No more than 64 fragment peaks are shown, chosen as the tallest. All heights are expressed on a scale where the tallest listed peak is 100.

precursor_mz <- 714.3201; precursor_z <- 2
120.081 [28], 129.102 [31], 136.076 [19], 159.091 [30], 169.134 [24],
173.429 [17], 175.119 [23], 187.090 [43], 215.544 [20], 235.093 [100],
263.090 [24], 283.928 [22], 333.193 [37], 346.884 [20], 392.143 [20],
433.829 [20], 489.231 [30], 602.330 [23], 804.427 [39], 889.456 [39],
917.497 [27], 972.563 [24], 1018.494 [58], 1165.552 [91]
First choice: MMFEDIDGGVWK
P(correct): 90%
Modified residues: none | Monoisotopic mass: 1426.6261 Da | Precursor error: -0.3 ppm | Protein match: Alpha-mannosidase (LOC113499077, A0A7E5W3N8) | Residues: 144-155 | Organism: Trichoplusia ni
Fragment matches: 120.081 = imm(F); 129.102 = y1-H2O; 159.091 = imm(W); 235.093 = a2; 263.090 = b2; 333.193 = y2; 392.143 = b3-H2O; 889.456 = y8; 1018.494 = y9; 1165.552 = y10

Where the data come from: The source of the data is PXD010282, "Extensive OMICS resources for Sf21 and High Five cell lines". The study's record names Spodoptera frugiperda and Trichoplusia ni. Recorded for this sample: strain: High Five; material: cells; extract: tryptic peptides, high pH reversed-phase prefractionated; method: MaxQuant Andromeda peak list, HCD FTMS. enzyme=trypsin. Peaks come from MaxQuant's processed lists, in which most multiply charged fragments are given as 1+.